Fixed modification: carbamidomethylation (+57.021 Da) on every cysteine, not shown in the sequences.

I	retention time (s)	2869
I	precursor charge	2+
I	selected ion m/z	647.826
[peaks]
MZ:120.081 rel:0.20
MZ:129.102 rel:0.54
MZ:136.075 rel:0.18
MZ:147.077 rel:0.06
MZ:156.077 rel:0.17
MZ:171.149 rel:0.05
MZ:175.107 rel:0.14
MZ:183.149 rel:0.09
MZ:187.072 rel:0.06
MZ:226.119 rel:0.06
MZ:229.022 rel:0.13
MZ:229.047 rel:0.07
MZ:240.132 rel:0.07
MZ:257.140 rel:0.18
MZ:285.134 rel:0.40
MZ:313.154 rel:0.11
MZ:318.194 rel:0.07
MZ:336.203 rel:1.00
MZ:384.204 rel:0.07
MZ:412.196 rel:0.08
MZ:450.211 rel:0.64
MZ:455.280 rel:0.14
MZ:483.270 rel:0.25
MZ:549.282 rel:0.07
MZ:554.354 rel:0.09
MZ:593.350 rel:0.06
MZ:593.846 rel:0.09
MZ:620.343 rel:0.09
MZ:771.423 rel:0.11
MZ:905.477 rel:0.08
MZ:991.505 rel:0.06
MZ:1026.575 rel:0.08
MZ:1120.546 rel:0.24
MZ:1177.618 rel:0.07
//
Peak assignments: y2 +VG = 175.107, b7 = 771.423, b9 +YG = 991.505, b10 +E = 1120.546, b2-NH3 = 240.132, imm Y = 136.075
Putative IDs:
1) KQVVVCGYGEVG, good, 90%
Mods: only the fixed ones | Chemical formula: C56H91N15O18S | Calculated mass: 1293.6387 Da | Matched intensity: 14% | Backbone bonds with an ion: 3 of 11 | Observed mass: 1293.637 Da | Order taken from the database: K1-G7, Y8-G9, V11-G12

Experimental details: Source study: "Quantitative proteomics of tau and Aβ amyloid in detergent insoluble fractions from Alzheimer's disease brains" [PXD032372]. Sample source (organism): Homo sapiens. Enzymatic digestion was performed using Lys-N. The spectra come from Orbitrap Eclipse, and fragmentation was by HCD.